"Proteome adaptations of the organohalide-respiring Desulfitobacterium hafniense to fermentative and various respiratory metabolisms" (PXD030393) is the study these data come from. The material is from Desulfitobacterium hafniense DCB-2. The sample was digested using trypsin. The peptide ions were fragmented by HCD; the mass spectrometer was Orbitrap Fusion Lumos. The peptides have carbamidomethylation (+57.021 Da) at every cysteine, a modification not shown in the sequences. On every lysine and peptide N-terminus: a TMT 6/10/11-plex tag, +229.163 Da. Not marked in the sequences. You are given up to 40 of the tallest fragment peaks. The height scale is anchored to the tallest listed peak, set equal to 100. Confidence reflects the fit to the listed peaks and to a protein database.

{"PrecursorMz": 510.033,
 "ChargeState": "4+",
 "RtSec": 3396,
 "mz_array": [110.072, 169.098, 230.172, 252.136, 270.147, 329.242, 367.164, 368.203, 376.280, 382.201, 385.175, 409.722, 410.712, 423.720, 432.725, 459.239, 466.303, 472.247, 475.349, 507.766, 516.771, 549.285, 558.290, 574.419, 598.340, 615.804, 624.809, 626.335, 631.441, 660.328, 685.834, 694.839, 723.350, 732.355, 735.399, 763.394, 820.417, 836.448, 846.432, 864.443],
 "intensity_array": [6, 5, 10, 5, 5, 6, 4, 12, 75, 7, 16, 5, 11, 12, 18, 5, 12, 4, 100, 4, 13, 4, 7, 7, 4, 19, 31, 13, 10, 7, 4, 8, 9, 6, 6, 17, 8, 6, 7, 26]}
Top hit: VHCHTPATDASGVVK - almost certain, 99%
Mods: only the fixed ones
Elemental formula: C82[13C]8H147N23[15N]2O26S
Monoisotopic mass: 2036.0879 Da
Backbone bonds with an ion: 12 of 14
Precursor neutral mass: 2036.103 Da
Peptide ends: one end was not made by the enzyme
Ions assigned: y1 376.280 | y2 475.349 | y3 574.419 | y4 631.441 | b1 329.242 | b2 466.303 | b3 626.335 | b4 763.394 | b4++ 382.201 | b5 864.443 | b5++ 432.725 | b7++ 516.771 | b9++ 624.809 | b10++ 660.328 | b12++ 732.355 | b5-H2O 846.432 | b5-H2O++ 423.720 | b6-H2O++ 472.247 | b7-H2O++ 507.766 | b8-H2O++ 558.290 | b9-H2O++ 615.804 | b11-H2O++ 694.839 | b12-H2O++ 723.350 | a3 598.340 | a4 735.399 | a5 836.448 | internal PA 169.098 | internal TPA-H2O 252.136 | internal TPA 270.147 | internal PATD 385.175 | immonium H 110.072 | cleaved tag 230.172